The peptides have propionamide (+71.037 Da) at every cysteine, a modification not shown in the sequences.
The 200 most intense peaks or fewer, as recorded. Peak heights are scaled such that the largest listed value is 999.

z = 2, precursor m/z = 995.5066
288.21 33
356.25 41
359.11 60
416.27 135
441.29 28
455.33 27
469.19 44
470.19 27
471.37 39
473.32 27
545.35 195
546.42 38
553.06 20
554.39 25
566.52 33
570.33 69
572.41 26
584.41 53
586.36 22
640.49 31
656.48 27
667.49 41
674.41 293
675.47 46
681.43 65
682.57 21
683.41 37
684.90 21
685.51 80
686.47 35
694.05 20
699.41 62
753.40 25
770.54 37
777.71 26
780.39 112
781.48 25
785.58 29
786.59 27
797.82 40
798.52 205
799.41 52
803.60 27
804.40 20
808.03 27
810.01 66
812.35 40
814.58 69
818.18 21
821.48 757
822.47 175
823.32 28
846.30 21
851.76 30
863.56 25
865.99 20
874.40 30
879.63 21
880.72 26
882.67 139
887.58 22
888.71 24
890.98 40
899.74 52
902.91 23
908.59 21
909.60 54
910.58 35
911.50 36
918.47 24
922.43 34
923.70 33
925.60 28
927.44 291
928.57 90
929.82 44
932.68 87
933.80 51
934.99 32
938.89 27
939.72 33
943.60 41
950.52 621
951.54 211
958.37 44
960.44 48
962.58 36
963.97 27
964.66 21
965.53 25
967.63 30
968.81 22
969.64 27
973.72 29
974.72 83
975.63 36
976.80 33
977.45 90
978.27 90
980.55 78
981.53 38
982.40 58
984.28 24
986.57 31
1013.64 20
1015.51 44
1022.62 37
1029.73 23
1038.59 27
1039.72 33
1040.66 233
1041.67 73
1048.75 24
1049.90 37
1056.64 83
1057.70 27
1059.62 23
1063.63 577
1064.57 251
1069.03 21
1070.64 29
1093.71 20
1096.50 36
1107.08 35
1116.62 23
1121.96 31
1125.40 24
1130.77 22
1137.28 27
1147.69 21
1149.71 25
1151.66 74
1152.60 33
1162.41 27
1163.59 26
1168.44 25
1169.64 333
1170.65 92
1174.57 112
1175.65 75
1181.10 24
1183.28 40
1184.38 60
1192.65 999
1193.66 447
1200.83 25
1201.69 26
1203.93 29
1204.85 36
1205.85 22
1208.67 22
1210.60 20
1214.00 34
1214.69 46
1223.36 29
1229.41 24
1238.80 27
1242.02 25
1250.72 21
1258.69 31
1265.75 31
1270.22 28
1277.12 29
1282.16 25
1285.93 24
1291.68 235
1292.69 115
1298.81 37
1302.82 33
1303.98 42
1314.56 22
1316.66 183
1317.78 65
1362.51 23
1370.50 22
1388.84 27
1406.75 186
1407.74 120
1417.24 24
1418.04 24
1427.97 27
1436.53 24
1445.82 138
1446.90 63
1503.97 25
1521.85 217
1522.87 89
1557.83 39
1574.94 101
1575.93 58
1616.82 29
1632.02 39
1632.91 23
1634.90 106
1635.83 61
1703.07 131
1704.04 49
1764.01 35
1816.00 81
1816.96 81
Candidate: LLELDDVELEFEEGALR
Posterior probability: 99%
Lower-ranked matches: none close
PTMs: none
Intensity explained: 64%
Backbone bonds with an ion: 14 of 16
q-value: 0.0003
Source protein: ATP-dependent Clp protease ATP-binding subunit ClpX (clpX, Q180E8)
Residues: 335-351
Protein's organism: Clostridioides difficile
Neutral mass: 1988.999 Da
Ion assignments:
288.21  y2
356.25  b3
416.27  y4
545.35  y5
546.42  y5 isotope
584.41  b5
674.41  y6
675.47  y6 isotope
681.43  b6-18
682.57  b6-18 isotope
699.41  b6
770.54  a7
780.39  b7-18
781.48  b7-18 isotope
798.52  b7
799.41  b7 isotope
821.48  y7
822.47  y7 isotope
882.67  y15^2+
909.60  b8-18
910.58  b8-18 isotope
927.44  b8
928.57  b8 isotope
950.52  y8
951.54  y8 isotope
1022.62  b9-18
1040.66  b9
1041.67  b9 isotope
1063.63  y9
1064.57  y9 isotope
1151.66  b10-18
1152.60  b10-18 isotope
1169.64  b10
1170.65  b10 isotope
1174.57  y10-18
1192.65  y10
1193.66  y10 isotope
1291.68  y11
1292.69  y11 isotope
1298.81  b11-18
1316.66  b11
1317.78  b11 isotope
1406.75  y12
1407.74  y12 isotope
1445.82  b12
1446.90  b12 isotope
1521.85  y13
1522.87  y13 isotope
1574.94  b13
1575.93  b13 isotope
1616.82  y14-18
1634.90  y14
1635.83  y14 isotope
1816.00  b16
1816.96  b16 isotope

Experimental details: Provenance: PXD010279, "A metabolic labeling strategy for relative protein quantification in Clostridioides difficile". Sample organism: Clostridioides difficile 630. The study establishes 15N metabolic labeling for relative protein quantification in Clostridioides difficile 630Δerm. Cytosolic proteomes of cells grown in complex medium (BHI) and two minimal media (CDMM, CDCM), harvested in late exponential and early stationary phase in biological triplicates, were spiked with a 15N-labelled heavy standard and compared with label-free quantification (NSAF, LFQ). Experimental condition: strain: 630Δerm; material: cells; extract: cytosolic protein fraction; medium: brain heart infusion (BHI) complex medium; time: late exponential phase; internal standard: 15N-labelled cells grown on 15N-CDCM. Digest: trypsin. Instrument and fragmentation method: LTQ Orbitrap Velos, CID. Fragments were measured at unit resolution, so match them within 0.5 m/z.